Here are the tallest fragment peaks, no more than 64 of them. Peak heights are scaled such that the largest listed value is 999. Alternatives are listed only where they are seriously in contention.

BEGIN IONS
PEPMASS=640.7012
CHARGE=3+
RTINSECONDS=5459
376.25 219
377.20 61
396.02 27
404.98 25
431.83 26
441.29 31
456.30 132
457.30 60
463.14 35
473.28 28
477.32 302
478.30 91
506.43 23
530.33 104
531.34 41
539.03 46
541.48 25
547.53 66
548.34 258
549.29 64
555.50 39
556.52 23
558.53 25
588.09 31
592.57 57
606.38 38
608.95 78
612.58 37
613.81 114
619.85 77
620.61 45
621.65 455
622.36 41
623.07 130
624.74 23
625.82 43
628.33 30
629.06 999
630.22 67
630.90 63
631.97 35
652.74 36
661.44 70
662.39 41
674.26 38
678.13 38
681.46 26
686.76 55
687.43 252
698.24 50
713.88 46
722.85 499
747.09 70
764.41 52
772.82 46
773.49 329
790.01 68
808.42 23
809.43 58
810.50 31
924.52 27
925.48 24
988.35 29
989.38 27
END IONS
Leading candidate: [TMT6plex]-IIPQGADSTM[Oxidation]LATK[TMT6plex] 0.99
Backbone bonds with an ion: 9 of 13; Measured neutral mass: 1919.082 Da
Peak annotations:
722.85	b12(2+)
621.65	b10-H2O(2+)
477.32	y2
548.34	y3
376.25	y1
456.30	b2
530.33	y3-H2O
478.30	y2 M+1
661.44	y4
549.29	y3 M+1
377.20	y1 M+1
809.43	b6
810.50	b6 M+1
924.52	b7
681.46	b4
808.42	y5

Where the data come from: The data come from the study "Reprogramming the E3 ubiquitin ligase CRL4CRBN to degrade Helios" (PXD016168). Taxonomy: Homo sapiens. Digest: trypsin. MS instrument: Orbitrap Fusion Lumos | fragmentation: CID. Low-resolution MS/MS; allow 0.5 m/z on fragment masses.